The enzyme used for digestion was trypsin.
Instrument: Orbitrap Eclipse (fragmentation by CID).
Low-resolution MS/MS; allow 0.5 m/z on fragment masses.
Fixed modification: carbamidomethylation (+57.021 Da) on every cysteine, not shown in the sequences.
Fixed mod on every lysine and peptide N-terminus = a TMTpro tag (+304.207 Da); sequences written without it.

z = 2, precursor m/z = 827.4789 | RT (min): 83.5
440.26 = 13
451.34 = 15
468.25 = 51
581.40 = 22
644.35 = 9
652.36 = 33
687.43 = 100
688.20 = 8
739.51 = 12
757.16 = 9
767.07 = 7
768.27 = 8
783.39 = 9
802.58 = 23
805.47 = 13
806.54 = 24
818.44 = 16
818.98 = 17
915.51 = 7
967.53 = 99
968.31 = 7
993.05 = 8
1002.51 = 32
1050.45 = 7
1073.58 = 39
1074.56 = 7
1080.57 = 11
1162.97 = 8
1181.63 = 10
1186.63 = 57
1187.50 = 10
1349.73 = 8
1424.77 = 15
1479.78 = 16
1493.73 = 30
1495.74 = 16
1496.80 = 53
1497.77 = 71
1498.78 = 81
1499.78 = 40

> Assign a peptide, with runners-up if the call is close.
YLASIDLTGQIR
Confidence: 0.99

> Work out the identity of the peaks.
440.26: a1+, 468.25: b1+, 581.40: b2+, 652.36: b3+, 687.43: y6+, 739.51: b4+, 802.58: y7+, 818.44: parent-H2O++, 915.51: y8+, 967.53: b6+, 1002.51: y9+, 1073.58: y10+, 1074.56: y10+ iso1, 1080.57: b7+, 1181.63: b8+, 1186.63: y11+, 1187.50: y11+ iso1, 1349.73: b10-NH3+, 1479.78: b11+

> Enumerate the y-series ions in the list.
y6, y7, y8, y9, y10 and y11.

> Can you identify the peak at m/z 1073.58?
The ion y10+ accounts for m/z 1073.58: the last 10 residues (ASIDLTGQIR), charge 1+.

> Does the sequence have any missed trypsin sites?
No.